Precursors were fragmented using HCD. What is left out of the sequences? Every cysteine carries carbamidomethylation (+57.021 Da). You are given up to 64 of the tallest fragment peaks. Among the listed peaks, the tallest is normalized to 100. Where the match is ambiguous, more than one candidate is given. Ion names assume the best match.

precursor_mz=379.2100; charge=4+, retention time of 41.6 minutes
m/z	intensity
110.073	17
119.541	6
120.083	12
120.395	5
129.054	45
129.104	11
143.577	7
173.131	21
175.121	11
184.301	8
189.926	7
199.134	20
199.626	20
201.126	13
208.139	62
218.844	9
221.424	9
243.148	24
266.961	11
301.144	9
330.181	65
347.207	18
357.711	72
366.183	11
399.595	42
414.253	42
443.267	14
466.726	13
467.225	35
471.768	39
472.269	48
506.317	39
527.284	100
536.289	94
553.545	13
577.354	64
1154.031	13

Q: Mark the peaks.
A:
* 110.073 = imm(H)
* 120.083 = imm(F)
* 173.131 = int(SI-CO)
* 175.121 = y1
* 201.126 = int(SI)
* 243.148 = b2
* 330.181 = b3
* 357.711 = y6++
* 366.183 = int(DIH)
* 414.253 = y7++
* 443.267 = b4
* 471.768 = y8++
* 506.317 = y4
* 527.284 = y9-H2O++
* 536.289 = y9++
* 577.354 = y5

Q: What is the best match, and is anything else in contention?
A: KNSIEDIHAFAIR
Est. probability: 0.99
Other possibilities: none

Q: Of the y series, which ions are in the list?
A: y1, y4, y5, y6, y7, y8 and y9.

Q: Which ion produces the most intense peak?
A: Ion y9-H2O++ is the peak at m/z 527.284: the last 9 residues (EDIHAFAIR), charge 2+ after loss of water.